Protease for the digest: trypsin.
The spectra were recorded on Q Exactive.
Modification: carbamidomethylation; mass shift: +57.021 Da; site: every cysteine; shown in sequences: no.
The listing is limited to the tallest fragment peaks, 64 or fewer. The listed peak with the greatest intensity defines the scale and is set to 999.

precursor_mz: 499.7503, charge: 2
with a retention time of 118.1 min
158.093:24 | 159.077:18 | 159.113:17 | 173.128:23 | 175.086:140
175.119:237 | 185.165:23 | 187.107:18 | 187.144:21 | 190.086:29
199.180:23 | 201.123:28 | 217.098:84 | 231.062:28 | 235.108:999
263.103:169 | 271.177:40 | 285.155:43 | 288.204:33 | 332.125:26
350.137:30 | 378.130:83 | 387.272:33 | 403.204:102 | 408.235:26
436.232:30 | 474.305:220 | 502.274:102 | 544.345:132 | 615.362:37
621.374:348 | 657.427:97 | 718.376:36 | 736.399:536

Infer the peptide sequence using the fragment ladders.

The neutral mass calculated from the precursor m/z 499.7503 and charge 2+ is 997.486 Da.

y ions: C-terminus first, starting mass water plus a proton (19.018):
y1 175.119: +156.101 = R
y2 288.204: +113.085 = L/I
y3 387.272: +99.068 = V
y4 474.305: +87.033 = S
y5 621.374: +147.069 = F
y6 736.399: +115.025 = D
From: last y ion; to: whole peptide (MH+); difference: 262.09 = a mass that would fit D + F, or M + M

b series, read from the N-terminus, starting from a proton (1.007):
b2 263.103: +262.096 = a mass that would fit D + F, or M + M
b3 378.130: +115.027 = D

Combined: [262.096]DFSVLR. These steps give only the mass of each gap. Each L may be isoleucine.

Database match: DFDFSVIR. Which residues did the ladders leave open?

The gap of 262.096 is DF, calculated 262.095.
Peptide mass: 997.487 Da (calculated).

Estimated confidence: very high
What each peak is: {"158.093": "y1-NH3", "159.113": "internal SV-CO", "175.119": "y1", "187.107": "internal SV", "235.108": "a2", "263.103": "b2", "271.177": "y2-NH3", "288.204": "y2", "350.137": "a3", "378.130": "b3", "387.272": "y3", "474.305": "y4", "621.374": "y5", "736.399": "y6"}